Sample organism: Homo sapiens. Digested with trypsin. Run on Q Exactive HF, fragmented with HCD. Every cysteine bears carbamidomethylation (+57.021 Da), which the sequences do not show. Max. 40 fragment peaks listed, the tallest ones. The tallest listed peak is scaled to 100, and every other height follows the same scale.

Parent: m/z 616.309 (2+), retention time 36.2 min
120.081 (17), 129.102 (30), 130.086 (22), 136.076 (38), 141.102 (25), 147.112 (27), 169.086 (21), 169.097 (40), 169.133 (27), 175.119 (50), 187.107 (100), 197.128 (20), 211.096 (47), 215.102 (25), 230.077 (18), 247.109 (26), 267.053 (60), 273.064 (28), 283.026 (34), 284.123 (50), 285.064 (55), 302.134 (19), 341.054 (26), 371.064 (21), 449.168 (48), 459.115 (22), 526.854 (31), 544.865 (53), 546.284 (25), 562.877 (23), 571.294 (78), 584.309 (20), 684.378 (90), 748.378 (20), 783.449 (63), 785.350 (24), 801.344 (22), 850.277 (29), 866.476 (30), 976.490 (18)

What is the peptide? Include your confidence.
1. DSVM(ox)VLSATHR	99%

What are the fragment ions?
m/z 175.119: y1
m/z 571.294: y5
m/z 684.378: y6
m/z 783.449: y7
m/z 302.134: b3
m/z 449.168: b4
m/z 284.123: b3-H2O
m/z 584.309: p-CH4SO²⁺